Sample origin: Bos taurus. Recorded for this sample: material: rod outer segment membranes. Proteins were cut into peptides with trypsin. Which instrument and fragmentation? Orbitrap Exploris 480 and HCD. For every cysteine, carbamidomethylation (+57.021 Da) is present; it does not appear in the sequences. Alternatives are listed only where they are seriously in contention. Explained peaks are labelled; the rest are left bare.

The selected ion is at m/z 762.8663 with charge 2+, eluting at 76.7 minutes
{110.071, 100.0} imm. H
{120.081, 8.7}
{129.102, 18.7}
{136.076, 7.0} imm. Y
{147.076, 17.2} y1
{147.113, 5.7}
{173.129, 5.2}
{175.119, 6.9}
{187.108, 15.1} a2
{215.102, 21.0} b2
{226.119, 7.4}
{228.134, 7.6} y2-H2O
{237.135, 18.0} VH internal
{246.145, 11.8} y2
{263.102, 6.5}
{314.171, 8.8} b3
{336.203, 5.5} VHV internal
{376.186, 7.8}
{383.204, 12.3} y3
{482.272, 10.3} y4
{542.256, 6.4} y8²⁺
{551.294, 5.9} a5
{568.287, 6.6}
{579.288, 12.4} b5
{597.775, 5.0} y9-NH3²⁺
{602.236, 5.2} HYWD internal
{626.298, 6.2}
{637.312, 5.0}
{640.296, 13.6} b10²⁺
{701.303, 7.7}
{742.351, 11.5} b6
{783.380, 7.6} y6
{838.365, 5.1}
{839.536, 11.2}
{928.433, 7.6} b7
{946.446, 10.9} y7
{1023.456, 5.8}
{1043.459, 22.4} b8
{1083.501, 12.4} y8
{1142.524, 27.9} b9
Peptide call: DVVQHYWDVHVQ (99%)
Mods: none
Molecular formula: C70H97N19O20
Calculated mass: 1523.7157 Da
Precursor mass error: +1.5 ppm